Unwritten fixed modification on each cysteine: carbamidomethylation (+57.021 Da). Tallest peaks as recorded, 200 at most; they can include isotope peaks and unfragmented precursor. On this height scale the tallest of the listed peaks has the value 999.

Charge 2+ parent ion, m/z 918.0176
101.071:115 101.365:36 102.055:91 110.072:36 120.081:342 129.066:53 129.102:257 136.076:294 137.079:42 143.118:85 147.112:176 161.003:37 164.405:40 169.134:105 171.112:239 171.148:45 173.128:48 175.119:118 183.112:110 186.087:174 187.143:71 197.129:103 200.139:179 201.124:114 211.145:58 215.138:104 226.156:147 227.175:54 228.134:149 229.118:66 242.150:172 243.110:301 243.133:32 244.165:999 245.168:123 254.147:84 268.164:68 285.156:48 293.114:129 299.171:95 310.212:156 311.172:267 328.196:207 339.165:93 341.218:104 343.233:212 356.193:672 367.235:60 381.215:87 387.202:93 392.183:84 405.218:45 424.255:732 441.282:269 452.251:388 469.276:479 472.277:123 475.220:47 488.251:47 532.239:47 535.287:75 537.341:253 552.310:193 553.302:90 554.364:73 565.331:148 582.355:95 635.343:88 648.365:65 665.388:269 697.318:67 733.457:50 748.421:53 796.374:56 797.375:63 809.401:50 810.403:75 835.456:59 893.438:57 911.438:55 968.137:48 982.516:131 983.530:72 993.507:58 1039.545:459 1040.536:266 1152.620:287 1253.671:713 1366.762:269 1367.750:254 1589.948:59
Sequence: LGANLLTIGFSIYEVPK (very high, 99%)
Molecular formula: C87H139N19O24
Monoisotopic mass: 1834.0240 Da
Explained intensity: 70%
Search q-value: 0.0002
Organism: Danio rerio
Residues whose order the peaks leave open: L1-G2
Annotation:
101.071 internal-GA-CO
102.055 imm. E
120.081 imm. F
129.066 internal-GA
129.102 y1-H2O
136.076 imm. Y
137.079 imm. Y isotope
143.118 a2
147.112 y1
169.134 internal-VP-CO
171.112 b2
173.128 internal-SI-CO
183.112 internal-SI-H2O
186.087 internal-AN
187.143 internal-LT-CO
197.129 internal-VP
200.139 internal-NL-CO
201.124 internal-SI
215.138 internal-LT
226.156 y2-H2O
227.175 internal-LL
228.134 internal-NL
229.118 internal-EV
242.150 b3
243.110 internal-GAN
244.165 y2
245.168 y2 isotope
293.114 internal-YE
299.171 internal-ANL
328.196 a4
339.165 b4-NH3
341.218 internal-NLL
343.233 y3
356.193 b4
392.183 internal-YEV
441.282 a5
452.251 b5-NH3
469.276 b5
472.277 y4
554.364 a6
565.331 b6-NH3
582.355 b6
635.343 y5
748.421 y6
835.456 y7
982.516 y8
1039.545 y9
1152.620 y10
1253.671 y11
1366.762 y12

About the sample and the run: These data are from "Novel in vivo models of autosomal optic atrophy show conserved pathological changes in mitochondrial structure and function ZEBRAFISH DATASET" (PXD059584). The sample originates from Danio rerio. Experimental condition: material: larval heads. For digestion, trypsin was used. The data come from Q Exactive. Note that fragments of known charge are reported as if singly charged.